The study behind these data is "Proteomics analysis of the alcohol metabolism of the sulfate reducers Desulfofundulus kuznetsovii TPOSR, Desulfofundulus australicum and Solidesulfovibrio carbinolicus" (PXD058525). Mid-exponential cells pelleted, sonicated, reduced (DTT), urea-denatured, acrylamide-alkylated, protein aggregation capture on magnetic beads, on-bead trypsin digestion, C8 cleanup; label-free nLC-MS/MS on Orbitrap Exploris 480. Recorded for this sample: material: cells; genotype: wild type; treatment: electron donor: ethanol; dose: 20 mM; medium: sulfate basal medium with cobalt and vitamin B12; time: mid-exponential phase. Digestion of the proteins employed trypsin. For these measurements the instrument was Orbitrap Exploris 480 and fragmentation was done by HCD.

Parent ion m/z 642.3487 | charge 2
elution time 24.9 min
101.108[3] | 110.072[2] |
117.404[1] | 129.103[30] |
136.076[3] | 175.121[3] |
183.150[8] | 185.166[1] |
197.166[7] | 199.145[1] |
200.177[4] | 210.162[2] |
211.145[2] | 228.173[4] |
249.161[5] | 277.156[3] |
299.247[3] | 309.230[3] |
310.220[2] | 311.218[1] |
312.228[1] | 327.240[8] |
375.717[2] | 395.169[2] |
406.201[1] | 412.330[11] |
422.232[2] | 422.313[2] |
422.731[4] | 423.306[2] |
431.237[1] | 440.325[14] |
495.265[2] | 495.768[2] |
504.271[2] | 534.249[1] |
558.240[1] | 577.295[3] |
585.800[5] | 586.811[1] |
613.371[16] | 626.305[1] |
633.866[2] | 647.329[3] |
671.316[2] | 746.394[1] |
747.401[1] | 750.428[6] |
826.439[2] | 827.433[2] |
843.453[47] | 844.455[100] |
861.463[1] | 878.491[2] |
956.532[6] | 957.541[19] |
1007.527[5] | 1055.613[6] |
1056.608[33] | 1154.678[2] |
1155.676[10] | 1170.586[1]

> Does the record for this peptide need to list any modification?
No, there is none to report.

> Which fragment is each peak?
y1+ +R = 175.121 | y5+ = 613.371 | y6+ +H = 750.428 | y6++ = 375.717 | y7+ +Q = 878.491 | y8+ +E = 1007.527 | y8++ = 504.271 | y9+ +Y = 1170.586 | y9++ = 585.800 | b2+ +IY = 277.156 | b3+ +E = 406.201 | b4+ +Q = 534.249 | b5+ +H = 671.316 | y7-NH3+ = 861.463 | y7-NH3++ = 431.237 | y8-H2O++ = 495.265 | y9-NH3++ = 577.295 | a2+ = 249.161 | H immonium = 110.072 | Y immonium = 136.076 | y8-H2O++ 13C = 495.768

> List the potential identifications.
1. IYEQHPELVR	secure, 99%

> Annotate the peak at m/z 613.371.
m/z 613.371 is labelled y5+, which refers to the last 5 residues (PELVR), charge 1+.